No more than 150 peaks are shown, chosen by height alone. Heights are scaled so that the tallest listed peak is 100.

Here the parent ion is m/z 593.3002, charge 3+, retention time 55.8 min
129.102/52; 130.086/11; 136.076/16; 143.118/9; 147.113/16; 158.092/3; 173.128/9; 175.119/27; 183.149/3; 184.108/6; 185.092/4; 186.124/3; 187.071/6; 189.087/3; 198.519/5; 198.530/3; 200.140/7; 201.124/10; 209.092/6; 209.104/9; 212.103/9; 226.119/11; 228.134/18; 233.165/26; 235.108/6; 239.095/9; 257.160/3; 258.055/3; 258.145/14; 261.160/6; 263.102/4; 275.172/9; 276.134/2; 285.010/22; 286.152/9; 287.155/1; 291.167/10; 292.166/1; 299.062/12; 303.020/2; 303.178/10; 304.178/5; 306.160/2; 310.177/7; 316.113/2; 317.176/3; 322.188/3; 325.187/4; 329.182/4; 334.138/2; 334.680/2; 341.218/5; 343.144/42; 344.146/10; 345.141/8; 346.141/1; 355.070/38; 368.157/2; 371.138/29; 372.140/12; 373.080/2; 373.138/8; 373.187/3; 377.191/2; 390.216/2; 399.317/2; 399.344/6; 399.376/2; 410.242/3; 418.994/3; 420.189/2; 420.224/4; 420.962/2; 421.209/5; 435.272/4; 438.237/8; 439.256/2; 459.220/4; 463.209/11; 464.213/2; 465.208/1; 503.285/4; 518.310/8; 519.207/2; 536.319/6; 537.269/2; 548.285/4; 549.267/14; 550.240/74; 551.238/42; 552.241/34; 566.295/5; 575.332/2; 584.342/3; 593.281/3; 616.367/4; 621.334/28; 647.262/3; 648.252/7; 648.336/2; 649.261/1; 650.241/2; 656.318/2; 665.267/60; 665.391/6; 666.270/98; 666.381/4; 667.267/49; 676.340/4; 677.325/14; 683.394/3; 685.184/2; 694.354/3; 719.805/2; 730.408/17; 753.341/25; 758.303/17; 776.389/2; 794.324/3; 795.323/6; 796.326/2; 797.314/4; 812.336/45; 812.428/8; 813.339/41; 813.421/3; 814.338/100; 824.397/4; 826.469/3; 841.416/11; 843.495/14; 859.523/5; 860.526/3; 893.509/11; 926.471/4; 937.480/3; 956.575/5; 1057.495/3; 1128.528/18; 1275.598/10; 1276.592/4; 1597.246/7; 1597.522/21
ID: LFNKFASEFQQQYK (confidence 90%)
Modified residues: none
Chemical formula: C84H120N20O23
Theoretical neutral mass: 1776.8835 Da
Mass error: -2.7 ppm
Explained intensity: 16%
Backbone bonds with an ion: 10 of 13
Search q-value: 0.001
Order not fixed by the main ion series: L1-F2, N3-K4, S7-E8
Peak labels:
129.10	y1-H2O
130.09	y1-NH3
136.08	immonium Y
147.11	y1
233.17	a2
261.16	b2
292.17	y2-H2O
310.18	y2
317.18	b5-NH3(2+)
420.22	y3-H2O
421.21	y6(2+)
438.24	y3
548.29	y4-H2O
549.27	y4-NH3
566.30	y4
677.33	y5-NH3
694.35	y5
824.40	y6-NH3
841.42	y6
937.48	b8
1057.50	y8
1128.53	y9
1275.60	y10
1276.59	y10 M+1
Another precursor seems to contribute: HAIITFENVGEEFSGK/3 at m/z 593.30, with b2 209.10, y3 291.17, b3 322.19, b4 435.27, b5 536.32, y7 753.34, b7 812.43, b8 926.47

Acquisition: Sample source (organism): Schistosoma mansoni. Protein cleavage by trypsin.